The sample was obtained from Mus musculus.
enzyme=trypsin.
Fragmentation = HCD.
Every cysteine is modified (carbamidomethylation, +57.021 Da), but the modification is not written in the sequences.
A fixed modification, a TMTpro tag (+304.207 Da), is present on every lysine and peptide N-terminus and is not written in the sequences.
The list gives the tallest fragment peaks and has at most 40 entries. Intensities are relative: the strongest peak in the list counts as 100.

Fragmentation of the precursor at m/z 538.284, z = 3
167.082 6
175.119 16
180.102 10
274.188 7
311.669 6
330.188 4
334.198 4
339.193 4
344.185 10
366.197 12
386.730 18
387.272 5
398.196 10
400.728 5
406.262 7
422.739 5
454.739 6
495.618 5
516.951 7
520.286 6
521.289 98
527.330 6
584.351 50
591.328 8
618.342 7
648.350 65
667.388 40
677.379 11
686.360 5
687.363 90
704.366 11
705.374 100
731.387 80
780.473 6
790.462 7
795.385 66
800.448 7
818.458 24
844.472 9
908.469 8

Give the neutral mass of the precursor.
The neutral mass is 1611.830 Da, from (m/z − 1.00728) × 3.

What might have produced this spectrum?
TDPSIM[Oxidation]GGM[Oxidation]IVR (confidence 0.99)

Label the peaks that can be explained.
705.374 b(4)
521.289 b(2)
687.363 b(4)-H2O
731.387 y(7)-CH4SO
795.385 y(7)
648.350 y(6)
584.351 y(6)-CH4SO
818.458 b(5)
175.119 y(1)
366.197 y(7)-CH4SO++
677.379 a(4)
398.196 y(7)++
844.472 y(8)-CH4SO
908.469 y(8)
591.328 y(5)
406.262 b(1)
516.951 precursor-CH4SO+++
800.448 b(5)-H2O
790.462 a(5)
274.188 y(2)
618.342 b(3)
527.330 y(5)-CH4SO
454.739 y(8)++
387.272 y(3)
422.739 y(8)-CH4SO++

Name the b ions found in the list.
b1, b2, b3, b4 and b5.

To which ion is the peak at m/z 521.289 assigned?
At m/z 521.289 the ion is b(2), which denotes the first 2 residues (TD), charge 1+.